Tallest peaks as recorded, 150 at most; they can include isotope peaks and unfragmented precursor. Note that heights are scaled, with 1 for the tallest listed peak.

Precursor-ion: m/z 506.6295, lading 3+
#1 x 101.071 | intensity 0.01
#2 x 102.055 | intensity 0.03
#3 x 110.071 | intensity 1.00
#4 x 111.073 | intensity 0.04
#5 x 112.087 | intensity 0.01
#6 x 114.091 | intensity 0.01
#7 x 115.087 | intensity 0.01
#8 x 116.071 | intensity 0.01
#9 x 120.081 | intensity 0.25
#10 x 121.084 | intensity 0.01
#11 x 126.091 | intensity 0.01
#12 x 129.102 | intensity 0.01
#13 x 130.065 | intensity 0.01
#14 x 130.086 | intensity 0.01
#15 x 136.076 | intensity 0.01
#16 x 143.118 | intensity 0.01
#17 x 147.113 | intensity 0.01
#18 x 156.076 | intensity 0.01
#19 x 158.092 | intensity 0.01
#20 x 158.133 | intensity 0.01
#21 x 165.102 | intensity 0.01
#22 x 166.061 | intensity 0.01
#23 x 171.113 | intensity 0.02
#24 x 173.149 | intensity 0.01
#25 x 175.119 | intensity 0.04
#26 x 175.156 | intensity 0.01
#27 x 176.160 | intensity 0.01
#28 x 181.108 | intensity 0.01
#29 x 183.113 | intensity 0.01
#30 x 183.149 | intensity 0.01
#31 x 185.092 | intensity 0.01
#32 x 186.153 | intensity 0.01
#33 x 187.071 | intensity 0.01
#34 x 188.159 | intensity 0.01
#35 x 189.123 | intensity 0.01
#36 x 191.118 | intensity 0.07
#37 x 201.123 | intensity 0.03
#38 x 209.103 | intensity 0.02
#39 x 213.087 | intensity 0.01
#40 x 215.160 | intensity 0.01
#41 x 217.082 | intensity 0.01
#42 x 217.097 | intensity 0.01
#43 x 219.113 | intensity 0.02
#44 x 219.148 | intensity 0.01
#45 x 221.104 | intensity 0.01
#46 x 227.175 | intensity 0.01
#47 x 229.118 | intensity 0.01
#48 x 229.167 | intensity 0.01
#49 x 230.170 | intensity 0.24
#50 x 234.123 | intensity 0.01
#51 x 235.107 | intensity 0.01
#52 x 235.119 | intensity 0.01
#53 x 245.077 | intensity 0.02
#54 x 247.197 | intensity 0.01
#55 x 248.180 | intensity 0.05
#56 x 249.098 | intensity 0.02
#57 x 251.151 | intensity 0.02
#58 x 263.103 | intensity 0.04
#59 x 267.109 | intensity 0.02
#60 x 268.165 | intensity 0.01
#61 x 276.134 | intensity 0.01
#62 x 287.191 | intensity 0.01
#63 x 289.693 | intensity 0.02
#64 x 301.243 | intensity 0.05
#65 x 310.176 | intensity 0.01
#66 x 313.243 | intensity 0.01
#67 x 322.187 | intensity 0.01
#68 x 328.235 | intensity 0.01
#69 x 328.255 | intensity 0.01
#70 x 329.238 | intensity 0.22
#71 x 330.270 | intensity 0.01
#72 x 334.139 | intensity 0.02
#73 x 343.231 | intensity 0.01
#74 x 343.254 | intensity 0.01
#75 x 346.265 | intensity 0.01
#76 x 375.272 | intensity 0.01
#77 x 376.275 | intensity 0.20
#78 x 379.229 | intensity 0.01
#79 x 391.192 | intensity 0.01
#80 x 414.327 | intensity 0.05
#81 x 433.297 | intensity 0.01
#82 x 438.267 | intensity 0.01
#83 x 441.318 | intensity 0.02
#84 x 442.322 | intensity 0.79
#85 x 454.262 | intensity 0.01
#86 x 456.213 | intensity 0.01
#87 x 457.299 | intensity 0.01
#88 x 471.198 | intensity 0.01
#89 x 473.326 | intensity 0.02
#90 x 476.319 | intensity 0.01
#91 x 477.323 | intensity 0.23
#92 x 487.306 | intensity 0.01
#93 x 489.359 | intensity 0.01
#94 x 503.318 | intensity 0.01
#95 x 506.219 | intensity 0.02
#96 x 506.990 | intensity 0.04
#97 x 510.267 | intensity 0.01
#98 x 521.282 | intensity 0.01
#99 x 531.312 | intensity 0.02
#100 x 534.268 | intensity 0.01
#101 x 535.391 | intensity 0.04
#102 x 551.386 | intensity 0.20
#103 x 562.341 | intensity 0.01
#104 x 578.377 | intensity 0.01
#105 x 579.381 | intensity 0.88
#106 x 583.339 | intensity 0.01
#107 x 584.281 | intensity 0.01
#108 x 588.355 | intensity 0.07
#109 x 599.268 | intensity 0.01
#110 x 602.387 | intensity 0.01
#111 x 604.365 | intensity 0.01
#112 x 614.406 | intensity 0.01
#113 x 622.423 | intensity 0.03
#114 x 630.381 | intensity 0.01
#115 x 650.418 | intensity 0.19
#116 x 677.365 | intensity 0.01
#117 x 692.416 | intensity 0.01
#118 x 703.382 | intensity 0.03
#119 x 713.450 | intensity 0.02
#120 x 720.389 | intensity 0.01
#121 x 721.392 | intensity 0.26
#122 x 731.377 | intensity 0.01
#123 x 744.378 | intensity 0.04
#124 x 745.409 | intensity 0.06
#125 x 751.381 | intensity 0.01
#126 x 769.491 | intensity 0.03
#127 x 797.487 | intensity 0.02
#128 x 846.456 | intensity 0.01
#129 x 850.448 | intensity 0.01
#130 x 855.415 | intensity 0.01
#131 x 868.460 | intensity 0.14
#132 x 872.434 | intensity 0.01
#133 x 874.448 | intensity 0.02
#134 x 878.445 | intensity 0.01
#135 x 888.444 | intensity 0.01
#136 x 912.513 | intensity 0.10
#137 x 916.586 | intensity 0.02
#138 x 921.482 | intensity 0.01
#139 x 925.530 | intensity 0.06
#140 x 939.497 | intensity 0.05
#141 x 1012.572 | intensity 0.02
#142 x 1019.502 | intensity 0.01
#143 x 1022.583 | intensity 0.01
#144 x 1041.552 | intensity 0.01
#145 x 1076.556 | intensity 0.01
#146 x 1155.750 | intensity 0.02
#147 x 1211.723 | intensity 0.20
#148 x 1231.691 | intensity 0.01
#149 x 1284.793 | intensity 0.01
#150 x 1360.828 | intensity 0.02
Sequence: (tmt)-VIHAFDETK(tmt)
How sure: 99%
Mods: a TMT 6/10/11-plex tag on the N-terminus and a TMT 6/10/11-plex tag on K9
Molecular formula: C64[13C]8H114N14[15N]2O19
Matched intensity: 78%
Backbone bonds with an ion: 8 of 8
Taxon: Staphylococcus aureus
Measured neutral mass: 1516.867 Da
Order taken from the database: none
Peaks accounted for: 102.055: Imm-E, 110.071: Imm-H, 111.073: Imm-H isotope, 120.081: Imm-F, 121.084: Imm-F isotope, 181.108: internal HA-CO, 191.118: internal AF-CO, 209.103: internal HA, 217.082: internal DE-CO, 219.113: internal AF, 230.170: intact tag, 235.107: internal FD-CO, 245.077: internal DE, 251.151: internal IH, 263.103: internal FD, 301.243: a1, 322.187: internal IHA, 329.238: b1, 334.139: internal AFD, 376.275: y1, 414.327: a2, 442.322: b2, 471.198: internal HAFD, 477.323: y2, 521.282: b7++, 551.386: a3, 579.381: b3, 588.355: y3-H2O, 622.423: a4, 650.418: b4, 703.382: y4-H2O, 721.392: y4, 769.491: a5, 797.487: b5, 850.448: y5-H2O, 868.460: y5, 912.513: b6, 921.482: y6-H2O, 939.497: y6, 1041.552: b7, 1076.556: y7

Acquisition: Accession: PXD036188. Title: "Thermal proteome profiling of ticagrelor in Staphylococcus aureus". The sample was sourced from Staphylococcus aureus. Protease: trypsin. Instrument | Q Exactive.